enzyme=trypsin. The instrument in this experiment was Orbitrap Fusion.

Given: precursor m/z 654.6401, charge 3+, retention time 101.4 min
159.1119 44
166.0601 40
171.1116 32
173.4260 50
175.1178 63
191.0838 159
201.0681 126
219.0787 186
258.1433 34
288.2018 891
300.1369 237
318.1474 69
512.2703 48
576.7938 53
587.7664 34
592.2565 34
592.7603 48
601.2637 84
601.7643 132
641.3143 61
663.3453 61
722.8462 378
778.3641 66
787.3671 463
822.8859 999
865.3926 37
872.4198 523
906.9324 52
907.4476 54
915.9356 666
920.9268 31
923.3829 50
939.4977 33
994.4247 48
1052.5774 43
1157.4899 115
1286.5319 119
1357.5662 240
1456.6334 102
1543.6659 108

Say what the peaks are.
- y1 +R, 175.1178
- y2 +L, 288.2018
- y5 +PYD, 663.3453
- y8^2 +FGR, 512.2703
- y9^2 +E, 576.7938
- y10^2 +E, 641.3143
- y11^2 +Y, 722.8462
- y12^2 +E, 787.3671
- y13^2 +A, 822.8859
- y14^2 +V, 872.4198
- y15^2 +S, 915.9356
- b2 +MS, 219.0787
- b3 +V, 318.1474
- y12-18^2, 778.3641
- y15-18^2, 906.9324
- b2-18, 201.0681
- b3-18, 300.1369
- a2, 191.0838
- int. VA, 171.1116
- int. SVA, 258.1433

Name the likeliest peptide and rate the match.
MSVAEYEEFGRPYDLR
Reliability: 99%

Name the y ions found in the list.
y1, y2, y5, y8, y9, y10, y11, y12, y13, y14 and y15.

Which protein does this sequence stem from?
Uroporphyrinogen decarboxylase (ABID13_002836, A0A3E2VSA2, Enterocloster citroniae), residues 201 to 216; the same sequence is also encoded elsewhere (other genes: 1).